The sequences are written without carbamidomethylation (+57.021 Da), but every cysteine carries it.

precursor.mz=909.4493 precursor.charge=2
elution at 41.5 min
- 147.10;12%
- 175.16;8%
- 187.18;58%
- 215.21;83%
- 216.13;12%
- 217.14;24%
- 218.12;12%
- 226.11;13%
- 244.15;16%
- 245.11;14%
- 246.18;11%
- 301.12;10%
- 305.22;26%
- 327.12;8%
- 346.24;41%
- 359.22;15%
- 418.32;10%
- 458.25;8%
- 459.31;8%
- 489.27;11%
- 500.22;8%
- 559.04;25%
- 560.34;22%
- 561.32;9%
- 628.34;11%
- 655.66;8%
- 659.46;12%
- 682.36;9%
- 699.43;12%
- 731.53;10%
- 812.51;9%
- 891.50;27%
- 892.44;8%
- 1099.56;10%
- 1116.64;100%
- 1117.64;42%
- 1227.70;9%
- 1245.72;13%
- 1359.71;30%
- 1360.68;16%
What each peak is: 147.10 y1; 305.22 y3; 418.32 y4; 489.27 y5; 731.53 y7; 891.50 y8; 1116.64 y10; 559.04 y10 2+; 1245.72 y11; 1359.71 y12; 215.21 b2; 346.24 b3; 459.31 b4; 1099.56 y10-NH3; 1227.70 y11-H2O; 187.18 a2; 892.44 y8 isotope; 1117.64 y10 isotope; 1360.68 y12 isotope
Proposed sequence: TIMINEPQCNQALSAK
Confidence: high
Mods: only the fixed ones
Calculated mass: 1816.8812 Da
Precursor error: +1.6 ppm
Explained intensity: 68%
Backbone bonds with an ion: 11 of 15
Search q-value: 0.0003
From protein: Enoyl-CoA hydratase/isomerase domain-containing protein (Tb11.01.1910, Q383R4)
Location: 258-273
Observed mass: 1816.884 Da
Residues the ladder does not order: T1-I2, P7-Q8, N10-Q11, S14-A15

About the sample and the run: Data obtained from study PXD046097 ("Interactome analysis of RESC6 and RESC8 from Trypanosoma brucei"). Source species: Trypanosoma brucei. Conditions of this sample: strain: procyclic form 29-13; material: mitochondrial extract; extract: streptavidin pulldown of biotinylated proteins; genotype: RESC6-TurboID, RESC14 RNAi. The proteins were cleaved with trypsin. Instrument: Orbitrap Fusion Lumos (fragmentation by HCD). Fragment masses are of low resolution, good to about 0.5 m/z.